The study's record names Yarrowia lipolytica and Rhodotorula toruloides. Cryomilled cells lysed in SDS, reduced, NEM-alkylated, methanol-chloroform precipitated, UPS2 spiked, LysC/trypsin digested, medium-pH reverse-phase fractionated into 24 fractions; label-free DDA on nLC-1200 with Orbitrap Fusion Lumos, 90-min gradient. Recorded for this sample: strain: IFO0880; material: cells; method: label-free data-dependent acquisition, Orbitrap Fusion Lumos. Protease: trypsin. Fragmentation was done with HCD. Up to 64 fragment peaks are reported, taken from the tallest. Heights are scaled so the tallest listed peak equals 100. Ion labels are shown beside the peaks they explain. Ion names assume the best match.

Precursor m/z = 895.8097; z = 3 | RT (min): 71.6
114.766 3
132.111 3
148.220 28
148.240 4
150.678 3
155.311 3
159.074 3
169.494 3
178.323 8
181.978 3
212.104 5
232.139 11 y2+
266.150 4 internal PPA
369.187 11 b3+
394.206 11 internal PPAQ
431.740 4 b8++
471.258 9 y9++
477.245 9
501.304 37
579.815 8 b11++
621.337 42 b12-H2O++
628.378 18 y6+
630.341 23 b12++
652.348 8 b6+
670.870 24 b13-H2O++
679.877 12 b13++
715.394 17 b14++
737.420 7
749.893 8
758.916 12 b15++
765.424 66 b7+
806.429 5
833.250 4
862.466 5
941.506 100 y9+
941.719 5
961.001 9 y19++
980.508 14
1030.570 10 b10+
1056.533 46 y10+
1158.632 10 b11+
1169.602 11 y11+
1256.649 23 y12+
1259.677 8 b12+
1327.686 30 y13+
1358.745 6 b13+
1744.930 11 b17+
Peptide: RPDPSVLPPAQTVASLDPSEPVSIGR
Match confidence: 99%
PTMs: none | Calculated mass: 2684.4133 Da | Bonds covered: 14 of 25 | Stretches of unproven order: R1-D3, P4-V6, P9-A10, P18-E20, P21-I24, G25-R26